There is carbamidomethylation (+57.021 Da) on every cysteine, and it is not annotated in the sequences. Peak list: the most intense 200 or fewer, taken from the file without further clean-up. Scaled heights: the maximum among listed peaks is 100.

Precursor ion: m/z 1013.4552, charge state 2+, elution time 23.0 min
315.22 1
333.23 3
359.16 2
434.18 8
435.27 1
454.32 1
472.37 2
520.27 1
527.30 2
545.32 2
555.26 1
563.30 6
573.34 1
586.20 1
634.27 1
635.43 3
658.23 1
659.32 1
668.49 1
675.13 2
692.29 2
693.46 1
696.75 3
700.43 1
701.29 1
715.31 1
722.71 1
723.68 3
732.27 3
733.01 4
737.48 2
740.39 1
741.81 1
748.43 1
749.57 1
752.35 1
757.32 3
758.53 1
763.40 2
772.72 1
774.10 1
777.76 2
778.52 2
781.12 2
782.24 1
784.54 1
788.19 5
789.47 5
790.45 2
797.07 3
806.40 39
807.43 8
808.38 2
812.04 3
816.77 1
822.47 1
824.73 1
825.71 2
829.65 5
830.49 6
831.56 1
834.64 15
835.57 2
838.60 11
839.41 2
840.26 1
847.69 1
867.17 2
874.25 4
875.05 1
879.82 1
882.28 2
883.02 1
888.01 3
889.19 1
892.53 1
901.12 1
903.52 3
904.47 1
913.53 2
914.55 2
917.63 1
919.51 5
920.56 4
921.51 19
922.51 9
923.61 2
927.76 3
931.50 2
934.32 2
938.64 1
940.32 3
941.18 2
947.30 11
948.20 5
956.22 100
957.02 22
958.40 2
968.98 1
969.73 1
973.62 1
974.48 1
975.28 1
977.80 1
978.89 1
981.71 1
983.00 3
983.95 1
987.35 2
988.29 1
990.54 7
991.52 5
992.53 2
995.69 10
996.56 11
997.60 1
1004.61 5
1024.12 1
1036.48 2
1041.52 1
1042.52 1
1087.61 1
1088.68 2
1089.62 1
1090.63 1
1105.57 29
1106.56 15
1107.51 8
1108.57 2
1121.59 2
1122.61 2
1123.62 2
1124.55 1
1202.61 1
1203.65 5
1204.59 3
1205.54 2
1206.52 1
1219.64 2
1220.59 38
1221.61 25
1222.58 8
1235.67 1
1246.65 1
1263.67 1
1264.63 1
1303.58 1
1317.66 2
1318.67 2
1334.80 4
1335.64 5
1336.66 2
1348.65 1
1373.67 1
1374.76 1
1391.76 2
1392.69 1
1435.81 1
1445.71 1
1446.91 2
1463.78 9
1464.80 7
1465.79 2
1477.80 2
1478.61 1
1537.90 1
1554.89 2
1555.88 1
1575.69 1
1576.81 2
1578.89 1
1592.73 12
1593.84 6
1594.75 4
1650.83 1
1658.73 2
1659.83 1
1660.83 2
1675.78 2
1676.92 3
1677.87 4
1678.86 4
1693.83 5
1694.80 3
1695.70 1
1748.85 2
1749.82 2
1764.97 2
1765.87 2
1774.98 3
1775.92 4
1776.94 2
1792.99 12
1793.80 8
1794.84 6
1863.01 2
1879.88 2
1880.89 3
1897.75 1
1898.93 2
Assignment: DGGELYQRADDNEETVSK
Estimated confidence: 0.99
Other contenders: none
Modified residues: none; Elemental formula: C82H128N24O36; Precursor mass error: +1.7 ppm; Share of listed intensity explained: 56%; From protein: Adenylate kinase (adk, P16304); Position in protein: 153-170; Organism: Bacillus subtilis; Precursor neutral mass: 2024.896 Da
Peak annotations:
333.23 → y3
434.18 → y4
435.27 → y4 M+1
472.37 → b5
563.30 → y5
635.43 → b6
789.47 → y7-NH3
790.45 → y7-NH3 M+1
806.40 → y7
807.43 → y7 M+1
834.64 → y14 2+
838.60 → b15-H2O 2+
903.52 → y8-H2O
919.51 → b8
921.51 → y8
922.51 → y8 M+1
947.30 → y17-H2O 2+
956.22 → y17 2+
990.54 → b9
991.52 → b9 M+1
1004.61 → precursor-H2O 2+
1105.57 → b10
1106.56 → b10 M+1
1203.65 → b11-NH3
1204.59 → b11-NH3 M+1
1220.59 → b11
1221.61 → b11 M+1
1463.78 → b13
1464.80 → b13 M+1
1554.89 → y13
1555.88 → y13 M+1
1592.73 → b14
1593.84 → b14 M+1
1693.83 → b15
1694.80 → b15 M+1
1792.99 → b16
1793.80 → b16 M+1

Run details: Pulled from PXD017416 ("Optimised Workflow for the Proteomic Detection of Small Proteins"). The sample analysed here came from Bacillus subtilis subsp. subtilis str. 168. The sample: strain: 168 trp+; material: cells (intracellular proteins); extract: Lys-C digest; method: LTQ Orbitrap Elite, CID. Which fragmentation method? CID. The fragment scans are low resolution (about ±0.5 m/z).